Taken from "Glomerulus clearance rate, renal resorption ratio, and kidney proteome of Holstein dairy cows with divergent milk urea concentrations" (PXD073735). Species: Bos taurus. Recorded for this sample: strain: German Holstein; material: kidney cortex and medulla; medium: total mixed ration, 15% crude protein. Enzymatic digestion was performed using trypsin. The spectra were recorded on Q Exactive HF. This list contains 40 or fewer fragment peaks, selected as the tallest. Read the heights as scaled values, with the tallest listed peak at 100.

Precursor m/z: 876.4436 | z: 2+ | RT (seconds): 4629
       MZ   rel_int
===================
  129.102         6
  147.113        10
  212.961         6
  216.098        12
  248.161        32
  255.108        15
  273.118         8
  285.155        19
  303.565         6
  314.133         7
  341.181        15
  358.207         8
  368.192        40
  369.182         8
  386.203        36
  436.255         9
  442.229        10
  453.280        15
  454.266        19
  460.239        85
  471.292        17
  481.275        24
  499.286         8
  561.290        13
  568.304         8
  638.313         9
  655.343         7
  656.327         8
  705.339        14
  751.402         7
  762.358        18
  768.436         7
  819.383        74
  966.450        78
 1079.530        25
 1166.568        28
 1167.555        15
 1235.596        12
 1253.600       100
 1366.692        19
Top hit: LGNTISSLFGGGSTPDTK
Confidence: very high, 99%
Calculated mass: 1750.8737 Da
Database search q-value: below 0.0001
Source protein: Hypoxia up-regulated protein 1 (HYOU1, A0A3Q1MJM1)
Position in protein: 624-641
Observed mass: 1750.873 Da
Peak labels:
y1 +K	147.11
y2 +T	248.16
y4 +PD	460.24
y5 +T	561.29
y7 +GS	705.34
y8 +G	762.36
y9 +G	819.38
y10 +F	966.45
y11 +L	1079.53
y12 +S	1166.57
y13 +S	1253.60
y14 +I	1366.69
b3 +LGN	285.16
b4 +T	386.20
b5 +I	499.29
y1-H2O	129.10
y4-H2O	442.23
y13-H2O	1235.60
b4-H2O	368.19
b5-H2O	481.28
b6-H2O	568.30
b7-H2O	655.34
b7-NH3	656.33
a4	358.21
a5	471.29
internal-NT	216.10
internal-GNT-H2O	255.11
internal-GNT	273.12
internal-TPD	314.13